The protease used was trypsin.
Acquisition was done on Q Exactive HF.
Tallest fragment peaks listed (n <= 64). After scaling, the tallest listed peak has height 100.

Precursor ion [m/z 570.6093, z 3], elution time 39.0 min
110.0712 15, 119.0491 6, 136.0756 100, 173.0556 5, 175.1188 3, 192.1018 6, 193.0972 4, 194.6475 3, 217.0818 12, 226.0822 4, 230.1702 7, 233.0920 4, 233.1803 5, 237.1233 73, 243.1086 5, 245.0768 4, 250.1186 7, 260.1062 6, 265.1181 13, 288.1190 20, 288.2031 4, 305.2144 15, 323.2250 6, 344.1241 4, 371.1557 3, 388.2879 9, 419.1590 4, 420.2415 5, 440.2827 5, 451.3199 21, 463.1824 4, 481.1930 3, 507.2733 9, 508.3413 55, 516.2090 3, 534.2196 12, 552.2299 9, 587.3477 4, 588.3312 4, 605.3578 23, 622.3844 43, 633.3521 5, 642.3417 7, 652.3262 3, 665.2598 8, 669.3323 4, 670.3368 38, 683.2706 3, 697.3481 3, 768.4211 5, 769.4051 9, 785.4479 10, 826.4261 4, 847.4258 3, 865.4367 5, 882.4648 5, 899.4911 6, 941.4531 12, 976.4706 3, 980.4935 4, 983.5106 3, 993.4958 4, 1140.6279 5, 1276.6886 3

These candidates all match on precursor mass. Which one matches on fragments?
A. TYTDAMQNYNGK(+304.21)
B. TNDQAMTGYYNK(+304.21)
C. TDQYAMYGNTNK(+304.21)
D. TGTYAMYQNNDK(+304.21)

Candidate A: TYTDAMQNYNGK(+304.21).

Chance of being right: 0.99
Fragment annotation:
- 451.3199: y1+
- 508.3413: y2+
- 622.3844: y3+
- 785.4479: y4+
- 899.4911: y5+
- 265.1181: b2+
- 481.1930: b4+
- 552.2299: b5+
- 683.2706: b6+
- 605.3578: y3-NH3+
- 768.4211: y4-NH3+
- 882.4648: y5-NH3+
- 463.1824: b4-H2O+
- 534.2196: b5-H2O+
- 665.2598: b6-H2O+
- 237.1233: a2+
- 217.0818: TD internal
- 243.1086: QN internal
- 260.1062: MQ internal
- 288.1190: TDA internal
- 419.1590: TDAM internal
- 136.0756: imm. Y
- 305.2144: cleaved tag